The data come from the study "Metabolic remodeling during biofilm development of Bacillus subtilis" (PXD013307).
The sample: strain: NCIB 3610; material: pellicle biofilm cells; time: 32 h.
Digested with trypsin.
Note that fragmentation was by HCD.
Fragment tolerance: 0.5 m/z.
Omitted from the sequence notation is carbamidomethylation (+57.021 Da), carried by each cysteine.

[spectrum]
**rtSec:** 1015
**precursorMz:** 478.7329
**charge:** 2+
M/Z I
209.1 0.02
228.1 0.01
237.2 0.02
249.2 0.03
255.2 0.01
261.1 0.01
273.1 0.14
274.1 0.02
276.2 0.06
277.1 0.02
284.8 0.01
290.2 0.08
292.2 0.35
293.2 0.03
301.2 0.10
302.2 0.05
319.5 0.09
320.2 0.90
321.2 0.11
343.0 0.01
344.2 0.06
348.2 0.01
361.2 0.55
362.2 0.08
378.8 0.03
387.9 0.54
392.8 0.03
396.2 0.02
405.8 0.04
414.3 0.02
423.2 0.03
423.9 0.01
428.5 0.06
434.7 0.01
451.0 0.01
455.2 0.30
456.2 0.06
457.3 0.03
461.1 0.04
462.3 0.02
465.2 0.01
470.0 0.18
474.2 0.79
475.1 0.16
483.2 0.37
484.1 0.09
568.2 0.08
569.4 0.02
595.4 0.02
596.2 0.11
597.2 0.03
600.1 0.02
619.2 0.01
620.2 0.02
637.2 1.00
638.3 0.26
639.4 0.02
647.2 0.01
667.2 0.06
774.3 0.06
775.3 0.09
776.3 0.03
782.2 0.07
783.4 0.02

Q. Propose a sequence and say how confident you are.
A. (pyro)-QAHYIADR - 0.99

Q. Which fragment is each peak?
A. y2 (290.2), y3 (361.2), y4 (474.2), y5 (637.2), y5++ (319.5), y6 (774.3), y6++ (387.9), y7++ (423.2), b3 (320.2), b4 (483.2), b5 (596.2), b6 (667.2), b7 (782.2), y2-NH3 (273.1), y3-NH3 (344.2), a3 (292.2), a5 (568.2), p-H2O++ (470.0), y3 isotope (362.2), y4 isotope (475.1), b4 isotope (484.1), b5 isotope (597.2), y5 isotope (638.3), b7 isotope (783.4)

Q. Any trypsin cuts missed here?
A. There are none.

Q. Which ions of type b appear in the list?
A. b3, b4, b5, b6 and b7.